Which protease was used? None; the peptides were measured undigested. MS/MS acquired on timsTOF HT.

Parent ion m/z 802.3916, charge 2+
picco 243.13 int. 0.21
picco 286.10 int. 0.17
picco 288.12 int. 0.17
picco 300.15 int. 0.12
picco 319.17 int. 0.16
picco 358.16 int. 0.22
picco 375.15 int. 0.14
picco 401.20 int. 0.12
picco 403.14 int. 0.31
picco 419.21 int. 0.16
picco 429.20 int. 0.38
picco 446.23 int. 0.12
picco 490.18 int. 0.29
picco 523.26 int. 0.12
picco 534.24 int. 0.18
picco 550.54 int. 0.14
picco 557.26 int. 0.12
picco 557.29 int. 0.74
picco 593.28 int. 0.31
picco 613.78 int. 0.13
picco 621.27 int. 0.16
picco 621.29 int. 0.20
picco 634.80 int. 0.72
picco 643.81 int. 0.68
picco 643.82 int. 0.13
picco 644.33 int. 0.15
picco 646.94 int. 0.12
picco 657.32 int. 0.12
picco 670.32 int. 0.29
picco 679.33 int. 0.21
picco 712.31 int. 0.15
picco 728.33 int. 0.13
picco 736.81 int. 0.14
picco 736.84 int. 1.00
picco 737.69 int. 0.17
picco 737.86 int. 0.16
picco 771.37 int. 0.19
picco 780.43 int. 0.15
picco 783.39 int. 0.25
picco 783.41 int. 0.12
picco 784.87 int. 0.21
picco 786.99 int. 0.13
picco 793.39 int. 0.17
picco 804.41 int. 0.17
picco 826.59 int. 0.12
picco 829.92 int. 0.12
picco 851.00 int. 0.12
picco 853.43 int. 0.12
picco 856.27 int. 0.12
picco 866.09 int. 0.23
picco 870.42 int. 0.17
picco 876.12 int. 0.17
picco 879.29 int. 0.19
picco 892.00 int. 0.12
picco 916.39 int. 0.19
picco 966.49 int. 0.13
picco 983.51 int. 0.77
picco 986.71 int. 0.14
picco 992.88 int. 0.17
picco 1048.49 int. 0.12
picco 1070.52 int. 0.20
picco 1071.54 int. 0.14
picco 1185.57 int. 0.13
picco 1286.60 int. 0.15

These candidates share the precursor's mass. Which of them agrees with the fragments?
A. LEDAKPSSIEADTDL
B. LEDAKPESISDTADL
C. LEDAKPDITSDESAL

(B)

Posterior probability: 0.99
Labelled peaks:
b2 243.13
DTA internal 288.12
y3-H2O 300.15
b3 358.16
y4-H2O 401.20
DTAD internal 403.14
y4 419.21
b4 429.20
y5 534.24
b5 557.29
b11(2+) 593.28
y6 621.27
b12-H2O(2+) 634.80
b12(2+) 643.81
b13-H2O(2+) 670.32
b13(2+) 679.33
b14-NH3(2+) 728.33
b14(2+) 736.84
b7 783.39
p-H2O(2+) 793.39
b8 870.42
b9-NH3 966.49
b9 983.51
b10 1070.52
b11 1185.57
b12 1286.60